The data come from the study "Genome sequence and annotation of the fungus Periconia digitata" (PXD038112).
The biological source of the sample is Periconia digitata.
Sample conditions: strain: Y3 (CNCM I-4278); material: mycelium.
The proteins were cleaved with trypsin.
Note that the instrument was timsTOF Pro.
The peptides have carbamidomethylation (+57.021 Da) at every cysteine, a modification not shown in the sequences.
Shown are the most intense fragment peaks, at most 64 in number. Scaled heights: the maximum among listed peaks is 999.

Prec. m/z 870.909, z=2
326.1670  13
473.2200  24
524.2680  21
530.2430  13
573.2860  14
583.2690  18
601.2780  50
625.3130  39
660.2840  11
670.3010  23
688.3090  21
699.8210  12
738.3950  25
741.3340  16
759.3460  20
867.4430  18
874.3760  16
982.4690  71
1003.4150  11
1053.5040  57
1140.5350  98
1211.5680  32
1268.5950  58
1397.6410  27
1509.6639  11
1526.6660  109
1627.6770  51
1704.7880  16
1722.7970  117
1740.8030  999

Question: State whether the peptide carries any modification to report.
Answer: No reportable modification.

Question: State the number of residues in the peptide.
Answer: The peptide has 16 residues.

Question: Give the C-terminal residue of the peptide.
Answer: K, lysine.

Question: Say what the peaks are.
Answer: 524.2680 = y4, 625.3130 = y5, 738.3950 = y6, 867.4430 = y7, 982.4690 = y8, 1053.5040 = y9, 1140.5350 = y10, 1211.5680 = y11, 1268.5950 = y12, 1397.6410 = y13, 1526.6660 = y14, 473.2200 = b4, 530.2430 = b5, 601.2780 = b6, 688.3090 = b7, 759.3460 = b8, 874.3760 = b9, 1003.4150 = b10, 1509.6639 = y14-NH3, 326.1670 = b3-H2O, 583.2690 = b6-H2O, 670.3010 = b7-H2O, 741.3340 = b8-H2O, 573.2860 = a6, 1740.8030 = prec

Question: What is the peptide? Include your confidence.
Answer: LTEEGASADEITTFEK, probability 99%